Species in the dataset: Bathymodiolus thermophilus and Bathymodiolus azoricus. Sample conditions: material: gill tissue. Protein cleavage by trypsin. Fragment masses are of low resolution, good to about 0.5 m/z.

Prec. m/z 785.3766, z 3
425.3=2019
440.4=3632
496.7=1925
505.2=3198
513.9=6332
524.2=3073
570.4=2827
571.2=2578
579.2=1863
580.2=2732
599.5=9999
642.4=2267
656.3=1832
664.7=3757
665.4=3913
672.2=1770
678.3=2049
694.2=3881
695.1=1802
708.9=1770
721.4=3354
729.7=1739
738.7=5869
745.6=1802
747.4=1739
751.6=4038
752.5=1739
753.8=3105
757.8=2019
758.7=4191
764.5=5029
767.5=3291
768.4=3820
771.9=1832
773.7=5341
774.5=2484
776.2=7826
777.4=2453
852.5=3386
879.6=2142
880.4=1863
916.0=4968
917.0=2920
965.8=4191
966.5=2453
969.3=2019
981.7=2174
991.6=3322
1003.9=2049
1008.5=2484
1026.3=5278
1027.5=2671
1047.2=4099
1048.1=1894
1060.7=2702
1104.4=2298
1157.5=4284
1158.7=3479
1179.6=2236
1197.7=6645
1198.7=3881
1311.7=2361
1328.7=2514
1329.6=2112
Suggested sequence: HAIDQSNLM(ox)MPTFTGGIVYDK (confidence 98%)
Elemental formula: C103H160N26O33S2
Matched intensity: 44%
Peak annotations: y_3 (425.3); y_4 (524.2); y_7 (751.6); y_8 (852.5); y_11 (1197.7); y_11++ (599.5); y_12 (1328.7); y_12++ (664.7); y_13++ (738.7); b_8 (879.6); b_8++ (440.4); b_9++ (513.9); b_10 (1157.5); b_10++ (579.2); b_12++ (678.3); b_17++ (916.0); b_18++ (965.8); b_19++ (1047.2); y_12-NH3 (1311.7); b_10-H2O++ (570.4); y_7 iso1 (752.5); b_10 iso1 (1158.7); y_11 iso1 (1198.7); y_12 iso1 (1329.6)